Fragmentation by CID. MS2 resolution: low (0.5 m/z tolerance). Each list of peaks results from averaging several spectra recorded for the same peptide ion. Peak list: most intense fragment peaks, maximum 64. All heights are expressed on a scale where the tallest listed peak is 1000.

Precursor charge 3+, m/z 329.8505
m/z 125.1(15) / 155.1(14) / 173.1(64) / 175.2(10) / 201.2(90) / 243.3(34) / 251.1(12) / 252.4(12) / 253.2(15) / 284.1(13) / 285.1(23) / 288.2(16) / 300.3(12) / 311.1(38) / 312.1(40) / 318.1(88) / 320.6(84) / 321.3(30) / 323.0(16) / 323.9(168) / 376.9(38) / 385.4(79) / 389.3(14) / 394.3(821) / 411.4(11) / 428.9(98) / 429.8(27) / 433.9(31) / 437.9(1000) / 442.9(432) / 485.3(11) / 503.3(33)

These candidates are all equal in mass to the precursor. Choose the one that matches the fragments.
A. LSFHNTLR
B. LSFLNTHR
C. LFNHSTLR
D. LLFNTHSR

A fits best.

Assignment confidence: almost certain
Labelled peaks: 503.3 -> y4, 320.6 -> y5++, 394.3 -> y6++, 437.9 -> y7++, 201.2 -> b2, 385.4 -> y6-H2O++, 428.9 -> y7-H2O++, 173.1 -> a2, 323.9 -> precursor-H2O+++